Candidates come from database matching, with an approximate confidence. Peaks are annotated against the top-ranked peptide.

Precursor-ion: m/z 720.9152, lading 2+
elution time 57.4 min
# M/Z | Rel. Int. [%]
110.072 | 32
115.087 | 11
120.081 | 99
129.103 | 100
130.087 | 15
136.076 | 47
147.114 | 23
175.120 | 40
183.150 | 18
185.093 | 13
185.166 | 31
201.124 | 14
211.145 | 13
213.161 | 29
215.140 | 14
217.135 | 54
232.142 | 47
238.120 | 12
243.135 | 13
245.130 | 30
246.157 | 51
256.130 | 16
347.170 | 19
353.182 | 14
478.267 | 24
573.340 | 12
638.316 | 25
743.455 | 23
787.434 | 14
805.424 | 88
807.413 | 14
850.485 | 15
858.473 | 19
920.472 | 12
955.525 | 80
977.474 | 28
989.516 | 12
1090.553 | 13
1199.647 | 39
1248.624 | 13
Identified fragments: 120.081 immonium F, 955.525 y9, 232.142 y2, 175.120 y1, 1199.647 y11, 478.267 y9^2, 858.473 y8, 347.170 y3, 850.485 b8-H2O, 573.340 y5
Interpretation: KLPFPDGILIN(+0.98)GR
Confidence: confident
Close rivals: none
Modifications: deamidation on N11; Monoisotopic mass: 1439.8137 Da; Precursor error: +1.5 ppm; Matched intensity: 33%; Neutral mass: 1439.816 Da; Order not shown by the fragments: K1-L2, P3-F4, D6-I8

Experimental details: Proteins were digested with trypsin. Precursors were fragmented using HCD.